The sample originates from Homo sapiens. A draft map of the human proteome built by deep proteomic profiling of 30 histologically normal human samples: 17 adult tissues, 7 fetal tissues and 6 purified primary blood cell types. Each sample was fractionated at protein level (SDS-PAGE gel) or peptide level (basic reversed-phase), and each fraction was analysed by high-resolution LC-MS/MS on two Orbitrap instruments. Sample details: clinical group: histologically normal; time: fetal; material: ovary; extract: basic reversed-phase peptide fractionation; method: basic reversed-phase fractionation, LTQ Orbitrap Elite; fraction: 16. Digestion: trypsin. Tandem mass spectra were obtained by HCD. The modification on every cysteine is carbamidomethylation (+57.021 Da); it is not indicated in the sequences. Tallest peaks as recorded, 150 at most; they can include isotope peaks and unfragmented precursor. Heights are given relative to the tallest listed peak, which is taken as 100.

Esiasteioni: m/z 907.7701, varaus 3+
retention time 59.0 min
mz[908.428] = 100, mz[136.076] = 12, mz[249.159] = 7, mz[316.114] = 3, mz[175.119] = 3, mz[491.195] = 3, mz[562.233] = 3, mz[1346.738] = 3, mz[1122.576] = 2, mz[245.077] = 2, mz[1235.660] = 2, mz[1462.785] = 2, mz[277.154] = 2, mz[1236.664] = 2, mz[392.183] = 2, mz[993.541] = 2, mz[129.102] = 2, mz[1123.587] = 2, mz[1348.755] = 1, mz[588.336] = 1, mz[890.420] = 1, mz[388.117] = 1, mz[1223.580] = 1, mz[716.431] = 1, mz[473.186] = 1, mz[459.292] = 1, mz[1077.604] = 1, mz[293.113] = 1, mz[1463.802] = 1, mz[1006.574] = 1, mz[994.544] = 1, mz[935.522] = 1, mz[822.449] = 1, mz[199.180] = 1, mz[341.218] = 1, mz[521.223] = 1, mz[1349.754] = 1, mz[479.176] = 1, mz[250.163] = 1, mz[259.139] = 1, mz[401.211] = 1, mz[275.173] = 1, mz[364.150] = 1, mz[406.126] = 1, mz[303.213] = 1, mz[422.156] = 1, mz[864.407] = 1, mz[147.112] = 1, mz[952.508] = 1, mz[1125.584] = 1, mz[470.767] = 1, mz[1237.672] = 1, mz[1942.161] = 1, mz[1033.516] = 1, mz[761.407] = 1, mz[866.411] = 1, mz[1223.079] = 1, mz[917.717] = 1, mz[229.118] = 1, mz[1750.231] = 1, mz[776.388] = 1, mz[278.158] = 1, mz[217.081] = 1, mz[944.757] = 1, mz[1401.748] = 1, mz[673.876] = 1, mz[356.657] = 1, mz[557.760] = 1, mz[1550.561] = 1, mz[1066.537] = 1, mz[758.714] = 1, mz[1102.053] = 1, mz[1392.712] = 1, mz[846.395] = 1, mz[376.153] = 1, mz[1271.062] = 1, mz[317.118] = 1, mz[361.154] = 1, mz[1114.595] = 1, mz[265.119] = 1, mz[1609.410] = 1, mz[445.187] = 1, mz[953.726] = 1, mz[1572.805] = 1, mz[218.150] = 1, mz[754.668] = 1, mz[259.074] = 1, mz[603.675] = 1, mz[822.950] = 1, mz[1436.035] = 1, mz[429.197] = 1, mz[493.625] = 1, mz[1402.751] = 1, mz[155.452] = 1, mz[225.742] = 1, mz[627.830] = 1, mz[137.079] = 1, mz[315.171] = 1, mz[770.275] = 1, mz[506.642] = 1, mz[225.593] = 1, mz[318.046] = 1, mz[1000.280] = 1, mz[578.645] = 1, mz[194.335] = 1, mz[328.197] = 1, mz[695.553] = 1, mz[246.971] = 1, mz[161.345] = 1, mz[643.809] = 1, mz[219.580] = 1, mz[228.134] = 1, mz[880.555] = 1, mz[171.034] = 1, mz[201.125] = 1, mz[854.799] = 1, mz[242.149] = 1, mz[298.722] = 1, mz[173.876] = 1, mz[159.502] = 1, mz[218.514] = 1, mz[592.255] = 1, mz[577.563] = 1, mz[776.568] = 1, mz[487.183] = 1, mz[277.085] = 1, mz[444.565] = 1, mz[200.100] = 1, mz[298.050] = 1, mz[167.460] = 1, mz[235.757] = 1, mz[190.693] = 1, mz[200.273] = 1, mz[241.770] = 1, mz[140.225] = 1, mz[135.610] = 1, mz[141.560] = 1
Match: YLDEAYEEM[Oxidation]VNIIEYNKELQAK - very strong
Modified residues: oxidation on M9
Chemical formula: C121H185N27O42S
Share of listed intensity explained: 27%
Bond coverage: 14 of 21
Protein match: Myotubularin-related protein 9 (MTMR9, Q96QG7)
Explained peaks: 136.076 (Y immonium); 249.159 (a2); 316.114 (int(DEA)); 1122.576 (y9); 1235.660 (y10); 1462.785 (y12); 277.154 (b2); 1236.664 (y10 13C); 392.183 (b3); 993.541 (y8); 129.102 (y1-H2O); 1123.587 (y9 13C); 1348.755 (y11); 588.336 (y5); 388.117 (int(EEM[Oxidation]-H2O)); 1223.580 (y20++ 13C); 716.431 (y6); 459.292 (y4); 994.544 (y8 13C); 341.218 (int(NII)); 521.223 (b4); 1349.754 (y11 13C); 479.176 (int(DEAY)); 250.163 (a2 13C); 364.150 (int(EAY)); 406.126 (int(EEM[Oxidation])); 422.156 (int(YEE)); 147.112 (y1); 1237.672 (y10 13C2); 1223.079 (y20++); 278.158 (b2 13C); 376.153 (int(EM[Oxidation]V)); 317.118 (int(DEA) 13C); 361.154 (int(M[Oxidation]VN)); 218.150 (y2); 429.197 (int(LDEA)); 137.079 (Y immonium 13C); 328.197 (y3-H2O); 201.125 (y2-NH3); 592.255 (b5)